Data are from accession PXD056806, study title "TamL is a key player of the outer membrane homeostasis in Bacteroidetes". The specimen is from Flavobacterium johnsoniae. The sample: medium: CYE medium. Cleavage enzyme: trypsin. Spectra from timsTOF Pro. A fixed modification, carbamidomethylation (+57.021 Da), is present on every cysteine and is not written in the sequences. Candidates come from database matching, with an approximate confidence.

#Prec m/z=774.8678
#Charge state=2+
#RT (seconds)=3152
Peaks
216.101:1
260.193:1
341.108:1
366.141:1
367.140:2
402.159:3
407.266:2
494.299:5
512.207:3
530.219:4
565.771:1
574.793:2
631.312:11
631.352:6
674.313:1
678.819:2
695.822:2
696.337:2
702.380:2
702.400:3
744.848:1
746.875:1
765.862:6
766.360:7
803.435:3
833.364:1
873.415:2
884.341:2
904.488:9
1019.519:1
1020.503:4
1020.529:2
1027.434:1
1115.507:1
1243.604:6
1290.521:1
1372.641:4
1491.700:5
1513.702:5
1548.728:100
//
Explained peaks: y2 at 260.193, y3 at 407.266, y4 at 494.299, y5 at 631.352, y6 at 702.400, y7 at 803.435, y8 at 904.488, y9 at 1019.519, y11(2+) at 631.312, y12(2+) at 695.822, y13 at 1491.700, b4 at 402.159, b5 at 530.219, y10-17(2+) at 565.771, y11-18 at 1243.604, y12-18 at 1372.641, b5-18 at 512.207, precursor-18(2+) at 765.862, precursor-17(2+) at 766.360, precursor at 1548.728
Best candidate: GTENQDTTAHSFLK (confidence 99%)
Modified residues: none
Formula: C65H101N19O25
Calculated monoisotopic mass: 1547.7216 Da
Mass error: -0.4 ppm
Explained intensity: 83%
Cleavages seen: 12 of 13
Measured neutral mass: 1547.721 Da
Termini: one end was not made by the enzyme